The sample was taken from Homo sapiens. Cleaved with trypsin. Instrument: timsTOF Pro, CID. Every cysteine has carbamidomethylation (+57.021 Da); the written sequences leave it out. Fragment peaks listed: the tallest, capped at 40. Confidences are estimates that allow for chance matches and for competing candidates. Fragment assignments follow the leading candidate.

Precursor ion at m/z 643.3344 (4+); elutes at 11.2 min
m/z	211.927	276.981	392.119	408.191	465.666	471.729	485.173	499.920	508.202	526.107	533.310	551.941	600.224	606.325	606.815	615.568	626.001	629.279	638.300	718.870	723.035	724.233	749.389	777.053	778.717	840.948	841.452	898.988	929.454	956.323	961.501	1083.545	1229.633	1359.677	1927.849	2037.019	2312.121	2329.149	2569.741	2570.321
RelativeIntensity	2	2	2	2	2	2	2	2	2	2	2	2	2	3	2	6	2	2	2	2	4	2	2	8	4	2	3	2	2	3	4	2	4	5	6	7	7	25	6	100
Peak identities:
ion	m/z
y_12	1359.677
y_15 2+ +ALH	840.948
y_18 +NEL	2037.019
y_19 2+ +E	1083.545
y_20 +Y	2329.149
y_20 3+	777.053
b_8	961.501
b_10 2+ +LH	606.325
y_20-NH3	2312.121
precursor	2570.321
y_15 2+ M+1	841.452
Candidate: LKYENELALHQSVESDVNGLRR [probable]
Mods: none
Molecular formula: C110H180N34O37
Precursor mass error: -6.4 ppm
Bond coverage: 6 of 21
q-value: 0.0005
Residues whose order the peaks leave open: L1-K2, N5-L7, L9-H10, Q11-R22